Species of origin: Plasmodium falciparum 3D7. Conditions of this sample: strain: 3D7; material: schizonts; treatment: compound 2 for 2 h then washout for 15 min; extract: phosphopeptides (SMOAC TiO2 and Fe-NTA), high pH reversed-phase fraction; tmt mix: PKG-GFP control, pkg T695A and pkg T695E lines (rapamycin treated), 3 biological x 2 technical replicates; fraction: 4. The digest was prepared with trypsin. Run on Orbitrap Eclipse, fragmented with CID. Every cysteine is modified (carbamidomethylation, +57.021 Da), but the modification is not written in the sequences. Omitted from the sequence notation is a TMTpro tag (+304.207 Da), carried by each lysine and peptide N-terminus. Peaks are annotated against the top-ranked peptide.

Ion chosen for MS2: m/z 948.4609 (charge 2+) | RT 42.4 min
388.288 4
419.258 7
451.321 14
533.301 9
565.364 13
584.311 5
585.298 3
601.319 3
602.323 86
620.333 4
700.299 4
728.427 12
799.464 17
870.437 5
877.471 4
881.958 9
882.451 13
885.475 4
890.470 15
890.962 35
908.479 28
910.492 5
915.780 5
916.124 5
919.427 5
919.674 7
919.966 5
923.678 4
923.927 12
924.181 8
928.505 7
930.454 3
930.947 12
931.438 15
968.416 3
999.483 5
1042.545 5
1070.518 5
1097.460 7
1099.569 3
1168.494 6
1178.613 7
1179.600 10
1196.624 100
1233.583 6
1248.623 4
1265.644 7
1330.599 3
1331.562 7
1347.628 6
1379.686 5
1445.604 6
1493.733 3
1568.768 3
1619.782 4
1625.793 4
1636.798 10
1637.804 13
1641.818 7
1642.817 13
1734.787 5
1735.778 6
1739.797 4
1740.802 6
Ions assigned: 419.26 b1, 451.32 y1, 533.30 b2, 565.36 y2, 602.32 b3-H3PO4, 700.30 b3, 728.43 y3, 799.46 y4, 870.44 b6-H3PO4, 910.49 y5-H2O, 928.51 y5, 968.42 b6, 999.48 b7-H3PO4, 1042.55 y6, 1070.52 b8-H3PO4, 1097.46 b7, 1099.57 y7, 1168.49 b8, 1178.61 y8-H2O, 1179.60 y8-NH3, 1196.62 y8, 1233.58 b9-H3PO4, 1265.64 y9-H3PO4, 1331.56 b9, 1347.63 b10-H3PO4, 1379.69 y10-H3PO4, 1445.60 b10
Rank 1: NNS(ph)PGNEAYNK
Posterior probability: 99%
Modified residues: phosphorylation on S3
Chemical formula: C65[13C]14H125N18[15N]4O29P
Monoisotopic mass: 1894.9072 Da
Cleavages seen: 10 of 10
Protein: Replication protein A1, large subunit (PF3D7_0409600, Q9U0J0)
Residues: 391-401
Species: Plasmodium falciparum
Observed mass: 1894.907 Da
Order not shown by the fragments: none